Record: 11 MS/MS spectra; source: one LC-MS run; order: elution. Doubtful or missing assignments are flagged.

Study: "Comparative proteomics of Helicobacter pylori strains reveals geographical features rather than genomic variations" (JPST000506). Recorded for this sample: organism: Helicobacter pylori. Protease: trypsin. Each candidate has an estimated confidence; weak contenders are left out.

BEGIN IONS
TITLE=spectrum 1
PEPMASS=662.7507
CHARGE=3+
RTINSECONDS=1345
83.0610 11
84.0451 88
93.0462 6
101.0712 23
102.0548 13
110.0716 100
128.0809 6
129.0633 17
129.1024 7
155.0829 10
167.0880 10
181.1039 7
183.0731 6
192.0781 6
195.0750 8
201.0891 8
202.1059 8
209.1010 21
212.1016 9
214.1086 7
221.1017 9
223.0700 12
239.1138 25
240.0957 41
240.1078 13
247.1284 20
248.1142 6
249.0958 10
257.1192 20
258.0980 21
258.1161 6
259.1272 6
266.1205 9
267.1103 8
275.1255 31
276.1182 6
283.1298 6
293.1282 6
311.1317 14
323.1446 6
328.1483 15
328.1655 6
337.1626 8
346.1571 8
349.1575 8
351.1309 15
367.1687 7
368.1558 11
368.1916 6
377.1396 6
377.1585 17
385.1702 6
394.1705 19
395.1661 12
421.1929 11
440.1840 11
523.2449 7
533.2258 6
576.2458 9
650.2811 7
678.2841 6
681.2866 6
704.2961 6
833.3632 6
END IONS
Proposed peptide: unassigned

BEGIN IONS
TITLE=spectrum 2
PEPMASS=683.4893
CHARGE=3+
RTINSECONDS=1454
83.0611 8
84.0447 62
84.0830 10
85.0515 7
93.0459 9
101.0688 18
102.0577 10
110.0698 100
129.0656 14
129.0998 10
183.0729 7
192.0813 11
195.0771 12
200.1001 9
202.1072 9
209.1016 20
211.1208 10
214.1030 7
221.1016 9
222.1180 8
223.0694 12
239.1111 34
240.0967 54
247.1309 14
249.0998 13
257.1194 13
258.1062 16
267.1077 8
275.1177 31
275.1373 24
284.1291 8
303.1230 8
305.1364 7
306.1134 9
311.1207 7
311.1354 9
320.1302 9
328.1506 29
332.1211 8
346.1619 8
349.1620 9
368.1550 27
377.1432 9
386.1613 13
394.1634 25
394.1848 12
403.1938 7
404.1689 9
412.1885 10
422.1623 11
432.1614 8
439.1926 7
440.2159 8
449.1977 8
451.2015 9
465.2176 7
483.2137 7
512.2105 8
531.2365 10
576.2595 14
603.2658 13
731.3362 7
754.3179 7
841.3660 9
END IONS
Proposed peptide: none found

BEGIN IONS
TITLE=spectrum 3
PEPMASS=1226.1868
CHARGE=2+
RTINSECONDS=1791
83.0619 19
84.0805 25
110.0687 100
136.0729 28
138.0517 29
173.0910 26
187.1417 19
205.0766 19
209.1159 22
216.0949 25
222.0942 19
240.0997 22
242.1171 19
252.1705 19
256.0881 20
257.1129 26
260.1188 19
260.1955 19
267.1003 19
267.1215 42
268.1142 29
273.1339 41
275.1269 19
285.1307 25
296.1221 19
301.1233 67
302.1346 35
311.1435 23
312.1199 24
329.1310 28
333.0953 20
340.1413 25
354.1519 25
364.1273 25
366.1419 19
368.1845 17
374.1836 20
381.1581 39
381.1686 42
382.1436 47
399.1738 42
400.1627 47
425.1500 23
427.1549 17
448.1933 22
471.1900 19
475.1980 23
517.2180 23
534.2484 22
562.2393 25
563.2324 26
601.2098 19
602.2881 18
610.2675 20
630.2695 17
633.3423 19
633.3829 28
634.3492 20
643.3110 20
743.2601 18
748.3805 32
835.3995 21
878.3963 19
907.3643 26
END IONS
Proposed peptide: no reliable match

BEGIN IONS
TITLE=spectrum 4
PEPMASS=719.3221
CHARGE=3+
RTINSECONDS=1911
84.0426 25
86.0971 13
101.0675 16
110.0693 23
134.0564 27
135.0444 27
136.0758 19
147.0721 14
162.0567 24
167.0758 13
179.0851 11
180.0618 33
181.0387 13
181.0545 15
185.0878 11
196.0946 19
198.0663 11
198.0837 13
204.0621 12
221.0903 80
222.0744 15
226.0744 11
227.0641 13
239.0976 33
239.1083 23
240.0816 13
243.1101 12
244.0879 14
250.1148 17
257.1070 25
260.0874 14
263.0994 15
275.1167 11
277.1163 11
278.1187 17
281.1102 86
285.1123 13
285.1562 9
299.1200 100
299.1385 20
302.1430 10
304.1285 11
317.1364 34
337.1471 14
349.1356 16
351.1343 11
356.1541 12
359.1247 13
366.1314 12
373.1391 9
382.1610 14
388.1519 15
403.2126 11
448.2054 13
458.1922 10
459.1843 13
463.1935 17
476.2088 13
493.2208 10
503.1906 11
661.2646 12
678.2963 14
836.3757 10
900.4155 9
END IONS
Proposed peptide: no confident match

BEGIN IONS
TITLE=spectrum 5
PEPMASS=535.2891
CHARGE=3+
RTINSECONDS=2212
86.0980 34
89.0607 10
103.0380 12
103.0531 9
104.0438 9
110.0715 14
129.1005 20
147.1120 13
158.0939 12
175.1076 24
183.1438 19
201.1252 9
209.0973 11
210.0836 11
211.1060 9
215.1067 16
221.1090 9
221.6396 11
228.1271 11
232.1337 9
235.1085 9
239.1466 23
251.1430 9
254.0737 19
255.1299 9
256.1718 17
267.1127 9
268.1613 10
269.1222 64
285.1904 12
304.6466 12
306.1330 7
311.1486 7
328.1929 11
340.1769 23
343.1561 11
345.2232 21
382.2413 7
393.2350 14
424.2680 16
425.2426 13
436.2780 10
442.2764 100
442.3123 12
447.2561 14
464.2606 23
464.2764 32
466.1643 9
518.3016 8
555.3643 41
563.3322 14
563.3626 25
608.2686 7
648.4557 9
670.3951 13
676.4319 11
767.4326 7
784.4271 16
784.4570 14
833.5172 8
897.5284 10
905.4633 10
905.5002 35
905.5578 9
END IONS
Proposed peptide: none found

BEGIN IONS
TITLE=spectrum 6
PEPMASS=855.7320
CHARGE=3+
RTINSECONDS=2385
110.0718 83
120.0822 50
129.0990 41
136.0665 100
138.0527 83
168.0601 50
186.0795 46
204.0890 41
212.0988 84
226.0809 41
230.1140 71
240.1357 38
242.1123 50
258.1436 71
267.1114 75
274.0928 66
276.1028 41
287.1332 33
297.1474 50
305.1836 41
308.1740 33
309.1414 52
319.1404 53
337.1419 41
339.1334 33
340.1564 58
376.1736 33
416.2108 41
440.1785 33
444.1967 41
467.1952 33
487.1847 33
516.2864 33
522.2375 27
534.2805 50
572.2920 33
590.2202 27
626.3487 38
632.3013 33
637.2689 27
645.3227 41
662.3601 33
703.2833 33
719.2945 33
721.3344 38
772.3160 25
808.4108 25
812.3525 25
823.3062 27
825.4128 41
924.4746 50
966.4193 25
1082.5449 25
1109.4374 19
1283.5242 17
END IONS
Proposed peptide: SSPAGAM[Oxidation]GAM[Oxidation]FNEVTSAVYQTQGTK
Probability: 90%
Matched peaks:
imm F	120.0822
y3	305.1836
y4-NH3	416.2108
y5-H2O	516.2864
y5	534.2805
y6-NH3	645.3227
y6	662.3601
y7-NH3	808.4108
y7	825.4128
y8	924.4746
y10	1082.5449
b13	1283.5242

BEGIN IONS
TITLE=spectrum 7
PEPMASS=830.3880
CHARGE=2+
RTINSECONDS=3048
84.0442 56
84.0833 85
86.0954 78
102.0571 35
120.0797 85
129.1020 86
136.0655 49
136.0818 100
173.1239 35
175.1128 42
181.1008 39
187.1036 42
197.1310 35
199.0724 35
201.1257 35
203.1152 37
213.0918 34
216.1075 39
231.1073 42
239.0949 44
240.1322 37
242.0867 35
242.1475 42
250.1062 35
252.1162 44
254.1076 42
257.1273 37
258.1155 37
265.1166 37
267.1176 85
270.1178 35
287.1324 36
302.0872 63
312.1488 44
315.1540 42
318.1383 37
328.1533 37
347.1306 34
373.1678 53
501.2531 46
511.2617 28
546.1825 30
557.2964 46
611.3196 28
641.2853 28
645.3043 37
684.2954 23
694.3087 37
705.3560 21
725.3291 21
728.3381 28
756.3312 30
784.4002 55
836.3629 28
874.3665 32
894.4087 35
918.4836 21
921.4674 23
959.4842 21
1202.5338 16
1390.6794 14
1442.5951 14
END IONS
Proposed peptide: no peptide assigned

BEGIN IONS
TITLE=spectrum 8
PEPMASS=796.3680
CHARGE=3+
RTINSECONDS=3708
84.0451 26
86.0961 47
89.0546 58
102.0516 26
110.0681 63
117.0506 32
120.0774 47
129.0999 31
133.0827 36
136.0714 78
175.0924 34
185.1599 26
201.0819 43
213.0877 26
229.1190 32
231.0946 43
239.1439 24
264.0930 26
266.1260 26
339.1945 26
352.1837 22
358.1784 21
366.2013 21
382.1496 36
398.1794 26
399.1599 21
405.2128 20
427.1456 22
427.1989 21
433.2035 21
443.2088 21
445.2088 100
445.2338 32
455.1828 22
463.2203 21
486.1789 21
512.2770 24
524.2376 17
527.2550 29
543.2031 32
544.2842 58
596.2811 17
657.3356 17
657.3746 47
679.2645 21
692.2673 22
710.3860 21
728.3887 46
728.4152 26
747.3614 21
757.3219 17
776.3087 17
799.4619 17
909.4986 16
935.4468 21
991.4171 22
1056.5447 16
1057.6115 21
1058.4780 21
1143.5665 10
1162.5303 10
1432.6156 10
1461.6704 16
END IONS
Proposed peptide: no confident match

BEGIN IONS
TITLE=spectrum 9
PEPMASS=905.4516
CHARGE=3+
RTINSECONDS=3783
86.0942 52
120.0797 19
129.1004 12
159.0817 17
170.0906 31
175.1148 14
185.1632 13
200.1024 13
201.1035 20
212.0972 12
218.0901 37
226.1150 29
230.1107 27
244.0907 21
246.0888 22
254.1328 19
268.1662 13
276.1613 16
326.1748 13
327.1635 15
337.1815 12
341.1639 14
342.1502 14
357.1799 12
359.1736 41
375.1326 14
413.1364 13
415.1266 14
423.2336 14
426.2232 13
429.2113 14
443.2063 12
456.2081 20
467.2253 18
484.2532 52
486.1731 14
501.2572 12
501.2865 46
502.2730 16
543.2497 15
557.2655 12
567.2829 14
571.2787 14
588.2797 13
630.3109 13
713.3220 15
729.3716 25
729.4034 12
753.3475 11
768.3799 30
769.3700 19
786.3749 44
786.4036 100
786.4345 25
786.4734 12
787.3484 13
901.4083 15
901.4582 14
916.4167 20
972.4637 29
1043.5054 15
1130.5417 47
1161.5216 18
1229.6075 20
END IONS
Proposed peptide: unknown

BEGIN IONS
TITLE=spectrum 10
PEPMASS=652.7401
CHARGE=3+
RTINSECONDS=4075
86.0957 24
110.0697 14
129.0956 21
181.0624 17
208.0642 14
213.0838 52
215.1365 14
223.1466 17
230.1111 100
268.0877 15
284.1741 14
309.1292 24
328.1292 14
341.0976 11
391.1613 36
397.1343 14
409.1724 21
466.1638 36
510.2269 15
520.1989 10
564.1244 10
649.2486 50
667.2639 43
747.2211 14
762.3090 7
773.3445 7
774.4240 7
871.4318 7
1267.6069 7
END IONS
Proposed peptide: no confident match

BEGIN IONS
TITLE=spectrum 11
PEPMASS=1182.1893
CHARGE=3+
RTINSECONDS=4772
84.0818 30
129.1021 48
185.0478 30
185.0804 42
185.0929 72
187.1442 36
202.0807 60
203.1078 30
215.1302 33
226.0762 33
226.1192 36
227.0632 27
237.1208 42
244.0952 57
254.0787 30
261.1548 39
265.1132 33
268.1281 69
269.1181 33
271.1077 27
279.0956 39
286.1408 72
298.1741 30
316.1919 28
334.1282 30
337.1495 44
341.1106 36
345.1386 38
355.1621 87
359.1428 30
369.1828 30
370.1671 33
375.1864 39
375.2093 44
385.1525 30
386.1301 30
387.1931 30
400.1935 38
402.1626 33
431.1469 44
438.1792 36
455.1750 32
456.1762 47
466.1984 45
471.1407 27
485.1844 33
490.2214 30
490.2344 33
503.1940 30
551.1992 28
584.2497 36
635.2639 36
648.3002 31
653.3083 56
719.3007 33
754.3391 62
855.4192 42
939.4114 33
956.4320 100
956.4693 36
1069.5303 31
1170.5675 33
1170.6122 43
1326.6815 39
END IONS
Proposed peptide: no peptide assigned